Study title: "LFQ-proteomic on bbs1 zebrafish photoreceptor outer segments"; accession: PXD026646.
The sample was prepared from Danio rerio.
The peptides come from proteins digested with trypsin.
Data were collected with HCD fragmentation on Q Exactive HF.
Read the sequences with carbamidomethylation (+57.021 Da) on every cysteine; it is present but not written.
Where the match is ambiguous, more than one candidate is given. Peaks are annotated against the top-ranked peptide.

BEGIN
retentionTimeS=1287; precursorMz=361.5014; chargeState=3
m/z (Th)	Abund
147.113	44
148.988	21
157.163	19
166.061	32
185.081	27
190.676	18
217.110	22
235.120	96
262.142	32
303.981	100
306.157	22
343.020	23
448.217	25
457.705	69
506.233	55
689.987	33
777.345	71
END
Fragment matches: 147.113 (y1), 262.142 (y2), 448.217 (y3), 777.345 (y6), 457.705 (y7++), 306.157 (b3), 506.233 (b5), 235.120 (int. PH)
Shortlist:
1. APHAEEWDK (confidence 99%)
Modifications: none | Elemental formula: C48H67N13O16 | Calculated mass: 1081.4829 Da | Intensity explained: 58% | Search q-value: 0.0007 | Observed mass: 1081.482 Da | Stretches of unproven order: A1-P2, A4-E5